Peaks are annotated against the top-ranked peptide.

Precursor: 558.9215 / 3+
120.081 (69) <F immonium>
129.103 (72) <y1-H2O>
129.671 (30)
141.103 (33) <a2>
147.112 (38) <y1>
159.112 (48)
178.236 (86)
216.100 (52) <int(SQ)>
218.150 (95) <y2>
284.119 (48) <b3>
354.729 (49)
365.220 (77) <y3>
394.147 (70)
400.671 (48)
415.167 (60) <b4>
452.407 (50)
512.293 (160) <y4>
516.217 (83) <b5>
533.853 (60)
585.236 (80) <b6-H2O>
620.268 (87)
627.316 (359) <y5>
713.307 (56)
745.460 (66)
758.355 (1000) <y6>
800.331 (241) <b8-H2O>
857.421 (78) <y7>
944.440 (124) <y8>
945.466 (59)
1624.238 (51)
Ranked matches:
- APDMTSQSVMDFFAK 0.99
PTMs: none; Formula: C73H111N17O24S2; Intensity explained: 78%; Cleavages seen: 11 of 14; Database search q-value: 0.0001; Measured neutral mass: 1673.743 Da

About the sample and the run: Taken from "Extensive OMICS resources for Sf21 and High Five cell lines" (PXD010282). Species in the dataset: Spodoptera frugiperda and Trichoplusia ni. The sample: strain: High Five; material: cells; extract: tryptic peptides, high pH reversed-phase prefractionated; method: MaxQuant Andromeda peak list, HCD FTMS. Digested with trypsin. Processing: isotope clusters collapsed and converted to charge 1; other peaks left as measured.